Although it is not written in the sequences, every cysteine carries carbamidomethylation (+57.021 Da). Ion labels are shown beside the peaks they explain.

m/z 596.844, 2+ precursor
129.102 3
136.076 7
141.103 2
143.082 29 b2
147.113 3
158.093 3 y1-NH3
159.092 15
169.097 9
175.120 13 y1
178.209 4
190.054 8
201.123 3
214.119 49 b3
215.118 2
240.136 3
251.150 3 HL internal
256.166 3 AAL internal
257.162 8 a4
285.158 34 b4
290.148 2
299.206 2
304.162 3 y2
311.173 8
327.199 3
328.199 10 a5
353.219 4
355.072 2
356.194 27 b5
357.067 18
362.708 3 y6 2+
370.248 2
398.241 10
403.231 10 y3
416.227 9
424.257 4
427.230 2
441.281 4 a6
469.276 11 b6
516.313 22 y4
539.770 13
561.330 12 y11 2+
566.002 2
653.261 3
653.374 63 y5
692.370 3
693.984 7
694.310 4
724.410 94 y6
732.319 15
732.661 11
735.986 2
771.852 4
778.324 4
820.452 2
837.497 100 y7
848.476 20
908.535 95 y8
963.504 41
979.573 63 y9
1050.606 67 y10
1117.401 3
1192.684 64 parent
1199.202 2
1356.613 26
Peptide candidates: {"AAAAALAHLVER": "confident, 99%"}
Modified residues: none
Observed mass: 1191.673 Da

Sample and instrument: The study's record names Spodoptera frugiperda and Trichoplusia ni. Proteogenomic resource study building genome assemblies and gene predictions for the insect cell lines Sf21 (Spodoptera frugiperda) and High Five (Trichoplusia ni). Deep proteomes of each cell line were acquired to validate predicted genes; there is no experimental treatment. Cleaved with trypsin. These are deconvoluted peaks, so an ion of higher charge, the precursor included, can appear at its 1+ m/z.